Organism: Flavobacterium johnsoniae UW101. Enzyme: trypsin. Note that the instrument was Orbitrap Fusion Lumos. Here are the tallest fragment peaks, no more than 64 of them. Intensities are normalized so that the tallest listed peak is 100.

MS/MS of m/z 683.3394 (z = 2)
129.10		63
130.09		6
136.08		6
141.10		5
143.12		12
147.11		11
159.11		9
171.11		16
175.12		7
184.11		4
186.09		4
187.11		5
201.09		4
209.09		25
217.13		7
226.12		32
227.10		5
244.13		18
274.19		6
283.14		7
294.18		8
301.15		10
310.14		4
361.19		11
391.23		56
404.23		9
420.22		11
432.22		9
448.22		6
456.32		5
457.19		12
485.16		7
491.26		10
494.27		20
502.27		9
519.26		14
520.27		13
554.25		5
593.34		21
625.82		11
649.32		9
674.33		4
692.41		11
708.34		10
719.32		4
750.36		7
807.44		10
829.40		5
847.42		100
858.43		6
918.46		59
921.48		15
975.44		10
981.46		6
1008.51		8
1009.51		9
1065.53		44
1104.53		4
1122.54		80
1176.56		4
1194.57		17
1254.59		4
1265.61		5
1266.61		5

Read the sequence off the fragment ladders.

The neutral mass is 1364.664 Da for the 2+ precursor at m/z 683.3394.

y series read C-terminus first; origin at water plus a proton (19.018):
y1 147.11: +128.09 = K
y2 294.18: +147.07 = F
y3 391.23: +97.05 = P
y4 520.27: +129.04 = E
y5 649.32: +129.05 = E
y6 750.36: +101.04 = T
y7 847.42: +97.06 = P
y8 918.46: +71.04 = A
y9 1065.53: +147.07 = F
y10 1122.54: +57.01 = G
Last y -> MH+ (whole peptide): 243.13 = a gap that fits D + K, or R + S (order open)

We read the b series from the N-terminus, starting from a proton (1.007):
b2 244.13: +243.12 = a gap that fits D + K, or R + S (order open)
b3 301.15: +57.02 = G
b4 448.22: +147.07 = F
b5 519.26: +71.04 = A
b? 975.44: +456.18 = an unresolved gap
Subtract the last b ion from the whole peptide (MH+, less water): 372.22 = an unresolved gap

What the steps support is [gap 243.12]GFAPTEEPFK; they leave the rest open.

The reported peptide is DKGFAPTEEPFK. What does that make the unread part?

243.12: DK, 243.122 by calculation
The whole peptide comes to 1364.661 Da, against 1364.664 measured.

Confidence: confident, 99%
Peak annotations: 129.10 (y1-H2O), 130.09 (y1-NH3), 147.11 (y1), 226.12 (b2-H2O), 227.10 (b2-NH3), 244.13 (b2), 283.14 (b3-H2O), 294.18 (y2), 301.15 (b3), 391.23 (y3), 404.23 (internal KGFA), 420.22 (a4), 448.22 (b4), 457.19 (internal PTEE), 491.26 (a5), 502.27 (y4-H2O), 519.26 (b5), 520.27 (y4), 554.25 (internal PTEEP), 625.82 (y11²⁺), 649.32 (y5), 674.33 (p-H2O²⁺), 750.36 (y6), 829.40 (y7-H2O), 847.42 (y7), 918.46 (y8), 975.44 (b9), 1065.53 (y9), 1104.53 (y10-H2O), 1122.54 (y10)
Likely co-fragmented peptide: VAEGSNDVVGYVR/2 at m/z 682.84, with 171.11 (b2), 175.12 (y1), 274.19 (y2), 494.27 (y4), 593.34 (y5), 692.41 (y6), 807.44 (y7), 921.48 (y8), 1008.51 (y9), 1194.57 (y11), 1265.61 (y12)